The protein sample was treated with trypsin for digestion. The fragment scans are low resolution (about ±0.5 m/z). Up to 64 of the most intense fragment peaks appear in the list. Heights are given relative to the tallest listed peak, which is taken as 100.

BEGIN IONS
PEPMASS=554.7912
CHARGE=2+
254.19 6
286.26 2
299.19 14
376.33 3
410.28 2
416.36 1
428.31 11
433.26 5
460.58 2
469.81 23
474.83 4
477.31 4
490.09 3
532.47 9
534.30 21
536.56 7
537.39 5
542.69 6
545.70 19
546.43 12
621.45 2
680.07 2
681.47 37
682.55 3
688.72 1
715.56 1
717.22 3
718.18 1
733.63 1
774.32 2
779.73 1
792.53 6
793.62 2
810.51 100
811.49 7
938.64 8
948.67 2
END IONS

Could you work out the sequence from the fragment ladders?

A precursor at m/z 554.7912 with charge 2+ means a neutral mass of 1107.568 Da.

Here is the y series, read from the C-terminus and starting from water plus a proton (19.018):
y 376.33: +357.31 = an unassigned stretch
y 477.31: +100.98 = T
y 534.30: +56.99 = G
y 681.47: +147.17 = F
y 810.51: +129.04 = E
y 938.64: +128.13 = K/Q
From the last y ion to the intact peptide (MH+): 169.94 = L/I with the terminal +57.02

From a start of one proton (1.007), the b ions read from the N-terminal end:
b 299.19: +298.18 = an unassigned stretch
b 428.31: +129.12 = E

Combined: (cam)-L(K/Q)EFGT{357.31}. These steps give only the mass of each gap. Each L may be isoleucine.

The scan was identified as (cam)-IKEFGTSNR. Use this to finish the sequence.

357.31 Da is SNR, whose residues add up to 357.176.
Whole peptide: calculated 1107.567 Da, measured 1107.568.

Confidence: high
Ion assignments: b2 at 299.19 | y3 at 376.33 | b3-H2O at 410.28 | b3 at 428.31 | y8 2+ at 469.81 | y4 at 477.31 | y5 at 534.30 | p-H2O 2+ at 545.70 | y6 at 681.47 | y6 isotope at 682.55 | y7 at 810.51 | y7 isotope at 811.49 | y8 at 938.64